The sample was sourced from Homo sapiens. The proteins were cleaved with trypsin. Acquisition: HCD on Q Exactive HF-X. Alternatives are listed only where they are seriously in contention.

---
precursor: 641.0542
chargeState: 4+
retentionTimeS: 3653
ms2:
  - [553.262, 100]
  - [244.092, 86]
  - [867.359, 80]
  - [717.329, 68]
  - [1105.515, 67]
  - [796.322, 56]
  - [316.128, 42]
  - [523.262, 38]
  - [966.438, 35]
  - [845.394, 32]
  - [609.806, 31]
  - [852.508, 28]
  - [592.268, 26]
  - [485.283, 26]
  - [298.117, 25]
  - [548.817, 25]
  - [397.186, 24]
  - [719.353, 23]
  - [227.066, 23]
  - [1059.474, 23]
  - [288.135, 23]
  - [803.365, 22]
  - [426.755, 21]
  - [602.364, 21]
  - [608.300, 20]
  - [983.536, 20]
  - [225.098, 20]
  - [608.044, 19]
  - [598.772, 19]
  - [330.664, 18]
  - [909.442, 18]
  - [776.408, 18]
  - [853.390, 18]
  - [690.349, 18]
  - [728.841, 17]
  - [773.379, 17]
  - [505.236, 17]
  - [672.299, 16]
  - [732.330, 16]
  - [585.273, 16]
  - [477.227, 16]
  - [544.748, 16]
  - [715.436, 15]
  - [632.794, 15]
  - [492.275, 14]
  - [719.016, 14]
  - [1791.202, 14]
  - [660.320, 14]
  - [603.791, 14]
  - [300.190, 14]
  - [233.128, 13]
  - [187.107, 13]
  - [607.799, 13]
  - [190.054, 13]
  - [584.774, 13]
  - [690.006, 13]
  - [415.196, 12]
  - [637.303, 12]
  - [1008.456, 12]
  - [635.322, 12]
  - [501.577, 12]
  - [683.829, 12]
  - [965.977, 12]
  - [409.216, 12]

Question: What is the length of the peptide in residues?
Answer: Peptide length = 21 residues.

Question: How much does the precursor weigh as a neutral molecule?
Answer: It comes to 2560.188 Da, via (m/z − 1.00728) × 4.

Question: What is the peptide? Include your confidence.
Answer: DQYSHLLSDHFLPYQGHNSFR
Est. probability: 99%

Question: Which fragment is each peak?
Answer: [(225.098, "internal-SH"), (227.066, "b(2)-17"), (244.092, "b(2)"), (316.128, "b(5)^2+"), (330.664, "y(5)^2+"), (409.216, "y(3)"), (501.577, "y(12)^3+"), (523.262, "y(4)"), (544.748, "y(9)-17^2+"), (553.262, "y(9)^2+"), (598.772, "b(10)^2+"), (609.806, "y(10)^2+"), (660.320, "y(5)"), (672.299, "b(11)^2+"), (690.006, "y(17)^3+"), (717.329, "y(6)"), (719.016, "y(18)^3+"), (719.353, "y(18)^3+ 13C"), (728.841, "b(12)^2+"), (773.379, "y(19)^3+"), (845.394, "y(7)"), (909.442, "y(15)^2+"), (965.977, "y(16)^2+"), (1008.456, "y(8)"), (1059.474, "b(9)"), (1105.515, "y(9)")]

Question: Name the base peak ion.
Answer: The ion y(9)^2+ accounts for m/z 553.262: the last 9 residues (PYQGHNSFR), charge 2+.